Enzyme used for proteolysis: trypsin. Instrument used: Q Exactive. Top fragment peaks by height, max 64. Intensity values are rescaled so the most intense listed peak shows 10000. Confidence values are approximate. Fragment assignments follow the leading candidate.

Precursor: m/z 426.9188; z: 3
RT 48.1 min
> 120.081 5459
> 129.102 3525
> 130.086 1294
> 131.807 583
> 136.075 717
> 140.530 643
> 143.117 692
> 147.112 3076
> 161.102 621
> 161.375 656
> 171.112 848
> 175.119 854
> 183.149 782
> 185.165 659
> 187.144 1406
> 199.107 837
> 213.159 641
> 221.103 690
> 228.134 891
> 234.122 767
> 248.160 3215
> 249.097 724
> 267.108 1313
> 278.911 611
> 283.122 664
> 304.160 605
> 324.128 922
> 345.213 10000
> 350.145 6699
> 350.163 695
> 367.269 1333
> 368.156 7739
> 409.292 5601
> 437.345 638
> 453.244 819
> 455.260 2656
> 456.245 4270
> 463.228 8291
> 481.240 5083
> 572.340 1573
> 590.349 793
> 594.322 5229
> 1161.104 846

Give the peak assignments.
129.102 y1-H2O; 130.086 y1-NH3; 147.112 y1; 171.112 int(PT-CO); 185.165 int(LV-CO); 199.107 int(PT); 213.159 int(LV); 228.134 y4-H2O++; 248.160 y2; 249.097 b2-H2O; 267.108 b2; 345.213 y3; 350.145 b3-H2O; 368.156 b3; 453.244 a4; 455.260 y4-H2O; 456.245 y4-NH3; 463.228 b4-H2O; 481.240 b4; 572.340 y5; 594.322 b5

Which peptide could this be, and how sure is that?
[+42.0106]-SHTILLVQPTK
Match confidence: 99%

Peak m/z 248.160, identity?
It is y2 at m/z 248.160: the last 2 residues (TK), charge 1+.

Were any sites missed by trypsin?
None were missed.

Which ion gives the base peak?
m/z 345.213, ion y3, the last 3 residues (PTK), charge 1+.

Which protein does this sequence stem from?
Enhancer of rudimentary homolog (Erh, P84089), residues 2 to 12.